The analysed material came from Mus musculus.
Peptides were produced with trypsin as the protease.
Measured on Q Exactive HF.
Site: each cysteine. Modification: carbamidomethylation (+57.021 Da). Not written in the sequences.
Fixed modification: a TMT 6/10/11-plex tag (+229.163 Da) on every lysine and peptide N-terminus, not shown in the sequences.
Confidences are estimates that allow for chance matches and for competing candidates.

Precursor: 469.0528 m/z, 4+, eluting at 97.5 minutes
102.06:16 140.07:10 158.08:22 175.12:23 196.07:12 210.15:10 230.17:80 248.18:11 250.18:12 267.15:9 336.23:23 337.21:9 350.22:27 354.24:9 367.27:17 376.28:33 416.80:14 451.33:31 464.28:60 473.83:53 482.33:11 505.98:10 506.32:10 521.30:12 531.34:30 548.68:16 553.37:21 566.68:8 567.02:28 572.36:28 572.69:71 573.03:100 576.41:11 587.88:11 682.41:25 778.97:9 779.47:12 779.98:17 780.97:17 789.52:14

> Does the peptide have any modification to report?
No, none to report.

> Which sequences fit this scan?
  LRAEIDNVKK (confidence 99%)

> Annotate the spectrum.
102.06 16 imm E
140.07 10 ?
158.08 22 ?
175.12 23 ?
196.07 12 ?
210.15 10 ?
230.17 80 intact tag
248.18 11 ?
250.18 12 b2++
267.15 9 ?
336.23 23 ?
337.21 9 ?
350.22 27 b4++
354.24 9 ?
367.27 17 y2++
376.28 33 y1
416.80 14 y3++
451.33 31 ?
464.28 60 b6++
473.83 53 y4++
482.33 11 b2-NH3
505.98 10 ?
506.32 10 ?
521.30 12 b7++
531.34 30 y5++
548.68 16 ?
553.37 21 b3-NH3
566.68 8 ?
567.02 28 ?
572.36 28 ?
572.69 71 ?
573.03 100 ?
576.41 11 ?
587.88 11 y6++
682.41 25 b4-NH3
778.97 9 ?
779.47 12 ?
779.98 17 ?
780.97 17 ?
789.52 14 ?